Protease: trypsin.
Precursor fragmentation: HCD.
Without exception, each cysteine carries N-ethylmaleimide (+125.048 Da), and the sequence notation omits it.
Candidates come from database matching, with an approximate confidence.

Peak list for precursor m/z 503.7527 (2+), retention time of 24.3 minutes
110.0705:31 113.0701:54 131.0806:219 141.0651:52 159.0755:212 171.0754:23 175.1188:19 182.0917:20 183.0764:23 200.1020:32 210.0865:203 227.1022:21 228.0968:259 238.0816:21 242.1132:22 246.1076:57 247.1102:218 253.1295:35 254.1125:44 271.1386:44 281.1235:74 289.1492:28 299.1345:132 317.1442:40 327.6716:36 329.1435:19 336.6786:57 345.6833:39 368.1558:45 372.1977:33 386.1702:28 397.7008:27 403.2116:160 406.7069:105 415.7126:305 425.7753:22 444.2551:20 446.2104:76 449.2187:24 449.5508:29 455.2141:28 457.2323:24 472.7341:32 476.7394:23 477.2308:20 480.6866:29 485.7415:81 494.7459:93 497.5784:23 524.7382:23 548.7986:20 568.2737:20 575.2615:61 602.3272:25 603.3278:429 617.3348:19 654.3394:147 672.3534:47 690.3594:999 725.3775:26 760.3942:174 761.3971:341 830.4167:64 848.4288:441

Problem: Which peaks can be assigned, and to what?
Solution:
247.1102  y2 +PM
403.2116  y3 +R
603.3278  y5 +TV
690.3594  y6 +S
345.6833  y6++
761.3971  y7 +A
848.4288  y8 +S
159.0755  b2 +GT
246.1076  b3 +S
317.1442  b4 +A
760.3942  b8
672.3534  y6-H2O
336.6786  y6-H2O++
372.1977  y7-H2O++
830.4167  y8-H2O
415.7126  y8-H2O++
141.0651  b2-H2O
228.0968  b3-H2O
299.1345  b4-H2O
386.1702  b5-H2O
131.0806  a2
289.1492  a4
494.7459  precursor-H2O++
444.2551  int(STVR)

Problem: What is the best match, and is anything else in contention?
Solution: GTSASTVRPM
Posterior probability: 0.99

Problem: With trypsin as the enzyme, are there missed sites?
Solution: No.

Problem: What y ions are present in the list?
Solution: y2, y3, y5, y6, y7 and y8.

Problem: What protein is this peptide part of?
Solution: Uncharacterized protein (Rt10032_c01g0596, A0A511K8A0, Rhodotorula toruloides), residues 701 to 710; the same sequence is also encoded elsewhere (other genes: 3).

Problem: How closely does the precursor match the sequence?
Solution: The computed m/z is 503.7529; the error is therefore -0.5 ppm.